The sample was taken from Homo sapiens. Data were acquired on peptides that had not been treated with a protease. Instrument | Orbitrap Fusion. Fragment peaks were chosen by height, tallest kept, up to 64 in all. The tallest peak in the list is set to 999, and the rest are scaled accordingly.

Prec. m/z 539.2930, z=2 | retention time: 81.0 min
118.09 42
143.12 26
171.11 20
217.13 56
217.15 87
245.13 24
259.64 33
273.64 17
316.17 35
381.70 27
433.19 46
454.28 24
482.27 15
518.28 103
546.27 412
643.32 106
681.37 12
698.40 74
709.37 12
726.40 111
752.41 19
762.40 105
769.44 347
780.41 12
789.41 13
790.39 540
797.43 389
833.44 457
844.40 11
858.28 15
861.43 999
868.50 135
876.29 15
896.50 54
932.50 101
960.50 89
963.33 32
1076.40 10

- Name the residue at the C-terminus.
  Valine, written V.

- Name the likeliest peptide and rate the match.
  REM[+15.9949]IPFAVV
P(correct): 99%

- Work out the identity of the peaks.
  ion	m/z
y1	118.09
y2	217.15
b3	433.19
b4	546.27
b4²⁺	273.64
b5	643.32
b6	790.39
b7	861.43
b8	960.50
b4-CH4SO	482.27
b6-CH4SO	726.40
b7-CH4SO	797.43
b7-NH3	844.40
b8-CH4SO	896.50
a4	518.28
a6	762.40
a7	833.44
a8	932.50
int AV-CO	143.12
int AV	171.11
int PF-CO	217.13
int PF	245.13
int PFA	316.17

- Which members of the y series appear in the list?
  y1 and y2.

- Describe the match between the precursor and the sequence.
  The m/z calculates to 539.2917, so the error is +2.4 ppm.